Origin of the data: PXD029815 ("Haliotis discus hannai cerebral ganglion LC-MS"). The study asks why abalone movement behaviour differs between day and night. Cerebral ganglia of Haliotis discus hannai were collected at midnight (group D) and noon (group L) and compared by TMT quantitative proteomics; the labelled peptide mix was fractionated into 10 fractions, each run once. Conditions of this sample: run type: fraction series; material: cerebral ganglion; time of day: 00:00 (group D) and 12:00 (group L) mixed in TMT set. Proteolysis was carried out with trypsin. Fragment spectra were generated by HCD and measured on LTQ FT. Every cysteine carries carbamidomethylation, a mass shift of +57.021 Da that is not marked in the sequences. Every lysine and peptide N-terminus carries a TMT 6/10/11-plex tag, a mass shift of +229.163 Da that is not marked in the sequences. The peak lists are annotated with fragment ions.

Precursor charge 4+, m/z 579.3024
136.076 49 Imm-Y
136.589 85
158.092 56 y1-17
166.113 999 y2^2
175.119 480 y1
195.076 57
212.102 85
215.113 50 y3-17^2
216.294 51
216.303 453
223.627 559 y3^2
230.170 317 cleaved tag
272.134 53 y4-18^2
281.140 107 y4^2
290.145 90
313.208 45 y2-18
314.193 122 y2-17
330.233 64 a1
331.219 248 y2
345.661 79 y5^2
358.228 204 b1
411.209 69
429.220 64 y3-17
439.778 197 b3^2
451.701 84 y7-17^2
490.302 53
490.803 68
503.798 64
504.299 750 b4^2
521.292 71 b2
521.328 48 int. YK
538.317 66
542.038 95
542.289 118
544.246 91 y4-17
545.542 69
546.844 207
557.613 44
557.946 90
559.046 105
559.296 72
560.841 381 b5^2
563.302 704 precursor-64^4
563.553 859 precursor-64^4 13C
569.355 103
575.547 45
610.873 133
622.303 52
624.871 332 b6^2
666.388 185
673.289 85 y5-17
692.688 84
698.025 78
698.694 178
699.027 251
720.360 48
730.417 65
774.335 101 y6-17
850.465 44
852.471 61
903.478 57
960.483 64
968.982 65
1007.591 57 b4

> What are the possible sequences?
QYKEIQM(+15.99)QTEDDRR - 0.99

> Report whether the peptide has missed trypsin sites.
Missed sites: 2, after K3 and R13.